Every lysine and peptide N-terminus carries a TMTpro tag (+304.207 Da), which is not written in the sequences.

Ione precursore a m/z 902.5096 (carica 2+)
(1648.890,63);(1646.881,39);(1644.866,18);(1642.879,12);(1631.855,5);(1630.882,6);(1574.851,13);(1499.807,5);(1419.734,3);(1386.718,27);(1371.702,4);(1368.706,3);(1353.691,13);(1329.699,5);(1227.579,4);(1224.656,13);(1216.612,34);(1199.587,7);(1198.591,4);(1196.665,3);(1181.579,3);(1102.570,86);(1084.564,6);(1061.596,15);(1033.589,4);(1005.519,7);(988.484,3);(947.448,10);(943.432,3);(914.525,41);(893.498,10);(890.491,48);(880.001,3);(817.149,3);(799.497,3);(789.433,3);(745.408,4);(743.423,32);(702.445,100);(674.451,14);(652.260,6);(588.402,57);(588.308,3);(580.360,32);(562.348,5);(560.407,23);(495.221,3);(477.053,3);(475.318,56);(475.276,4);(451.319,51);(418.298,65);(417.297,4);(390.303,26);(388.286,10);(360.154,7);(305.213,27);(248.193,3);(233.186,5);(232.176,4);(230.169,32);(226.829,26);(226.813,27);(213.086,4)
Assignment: LGINPDFYEK (99%)
Elemental formula: C72[13C]14H132N14[15N]4O23
Monoisotopic mass: 1803.0064 Da
Intensity explained: 71%
Bond coverage: 9 of 9
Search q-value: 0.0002
Measured neutral mass: 1803.005 Da
Order taken from the database: none
Peak assignments:
(1648.890,63) = ?;(1646.881,39) = ?;(1644.866,18) = ?;(1642.879,12) = ?;(1631.855,5) = ?;(1630.882,6) = ?;(1574.851,13) = ?;(1499.807,5) = ?;(1419.734,3) = ?;(1386.718,27) = y9;(1371.702,4) = ?;(1368.706,3) = y9-H2O;(1353.691,13) = b9;(1329.699,5) = y8;(1227.579,4) = ?;(1224.656,13) = b8;(1216.612,34) = y7;(1199.587,7) = y7-NH3;(1198.591,4) = ?;(1196.665,3) = a8;(1181.579,3) = ?;(1102.570,86) = y6;(1084.564,6) = y6-H2O;(1061.596,15) = b7;(1033.589,4) = ?;(1005.519,7) = y5;(988.484,3) = y5-NH3;(947.448,10) = ?;(943.432,3) = ?;(914.525,41) = b6;(893.498,10) = precursor-H2O++;(890.491,48) = y4;(880.001,3) = ?;(817.149,3) = ?;(799.497,3) = b5;(789.433,3) = ?;(745.408,4) = ?;(743.423,32) = y3;(702.445,100) = b4;(674.451,14) = a4;(652.260,6) = internal PDFYE;(588.402,57) = b3;(588.308,3) = ?;(580.360,32) = y2;(562.348,5) = y2-H2O;(560.407,23) = a3;(495.221,3) = ?;(477.053,3) = ?;(475.318,56) = b2;(475.276,4) = ?;(451.319,51) = y1;(418.298,65) = b1;(417.297,4) = ?;(390.303,26) = a1;(388.286,10) = ?;(360.154,7) = internal PDF;(305.213,27) = intact tag;(248.193,3) = ?;(233.186,5) = ?;(232.176,4) = ?;(230.169,32) = ?;(226.829,26) = ?;(226.813,27) = ?;(213.086,4) = internal PD

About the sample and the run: Proteins were cut into peptides with trypsin. MS used: Orbitrap Fusion Lumos.